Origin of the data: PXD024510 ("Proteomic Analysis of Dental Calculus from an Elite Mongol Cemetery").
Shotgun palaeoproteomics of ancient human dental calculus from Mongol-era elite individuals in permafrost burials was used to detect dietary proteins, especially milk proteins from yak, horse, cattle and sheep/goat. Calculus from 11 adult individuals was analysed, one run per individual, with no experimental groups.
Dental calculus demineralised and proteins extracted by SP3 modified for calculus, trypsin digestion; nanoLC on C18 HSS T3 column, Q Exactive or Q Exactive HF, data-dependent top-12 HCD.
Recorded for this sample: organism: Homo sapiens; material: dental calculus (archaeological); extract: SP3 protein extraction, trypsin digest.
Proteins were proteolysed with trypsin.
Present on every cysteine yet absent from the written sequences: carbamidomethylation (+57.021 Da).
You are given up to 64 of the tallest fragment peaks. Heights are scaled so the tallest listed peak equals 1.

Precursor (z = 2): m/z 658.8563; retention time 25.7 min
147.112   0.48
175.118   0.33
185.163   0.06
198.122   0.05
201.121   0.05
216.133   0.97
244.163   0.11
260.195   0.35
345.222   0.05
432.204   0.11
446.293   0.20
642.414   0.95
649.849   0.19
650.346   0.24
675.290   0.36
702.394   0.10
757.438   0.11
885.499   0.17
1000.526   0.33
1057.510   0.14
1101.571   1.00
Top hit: SKTDQDPVSVLK 99%
Chemical formula: C56H97N15O21
Calculated monoisotopic mass: 1315.6983 Da
Explained intensity: 89%
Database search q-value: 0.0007
Measured neutral mass: 1315.698 Da
Order not shown by the fragments: S1-K2, P7-V8, S9-V10
Explained peaks:
147.112: y1
260.195: y2
446.293: y4
642.414: y6
757.438: y7
885.499: y8
1000.526: y9
1101.571: y10
216.133: b2
432.204: b4
675.290: b6
1057.510: b10
198.122: b2-H2O
649.849: precursor-H2O^2+
650.346: precursor-H2O^2+ M+1